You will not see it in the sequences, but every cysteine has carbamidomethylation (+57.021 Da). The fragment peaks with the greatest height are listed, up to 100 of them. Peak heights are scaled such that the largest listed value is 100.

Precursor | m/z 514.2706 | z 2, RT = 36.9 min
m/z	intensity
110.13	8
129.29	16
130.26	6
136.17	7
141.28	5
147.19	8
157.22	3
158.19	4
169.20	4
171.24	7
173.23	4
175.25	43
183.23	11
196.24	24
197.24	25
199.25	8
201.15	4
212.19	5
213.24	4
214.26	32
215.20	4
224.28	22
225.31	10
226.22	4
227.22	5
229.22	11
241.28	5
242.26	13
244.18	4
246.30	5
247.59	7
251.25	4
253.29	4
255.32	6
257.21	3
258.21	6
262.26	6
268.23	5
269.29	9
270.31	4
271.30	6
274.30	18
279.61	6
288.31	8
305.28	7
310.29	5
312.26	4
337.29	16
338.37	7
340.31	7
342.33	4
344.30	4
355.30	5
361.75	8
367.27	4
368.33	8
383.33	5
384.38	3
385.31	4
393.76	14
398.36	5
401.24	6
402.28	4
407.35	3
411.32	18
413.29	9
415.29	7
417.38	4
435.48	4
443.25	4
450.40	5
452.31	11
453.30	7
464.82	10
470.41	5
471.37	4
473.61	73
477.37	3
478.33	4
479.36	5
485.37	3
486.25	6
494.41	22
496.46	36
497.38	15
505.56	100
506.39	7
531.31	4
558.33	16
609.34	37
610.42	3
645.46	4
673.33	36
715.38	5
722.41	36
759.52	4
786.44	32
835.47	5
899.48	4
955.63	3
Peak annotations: 110.13 immonium H, 157.22 y1-18, 158.19 y1-17, 175.25 y1, 214.26 a2, 224.28 b2-18, 242.26 b2, 257.21 y2-17, 274.30 y2, 337.29 b3-18, 355.30 b3, 393.76 y6^2, 411.32 y3, 452.31 b4-18, 470.41 b4, 505.56 precursor-18^2, 558.33 y4, 673.33 y5, 786.44 y6, 835.47 b7-18, 899.48 y7
Possible sequences: {"QLIDM(+15.99)HVR": 0.99}
Intensity explained: 38%
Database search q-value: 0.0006
Order not shown by the fragments: none

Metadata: Experimental condition: organism: Salmonella enterica serovar Typhimurium; material: cells; medium: M9CA medium with glucose. For digestion, trypsin was used. The instrument in this experiment was Orbitrap Fusion Lumos. Fragment m/z values are accurate only to about 0.5.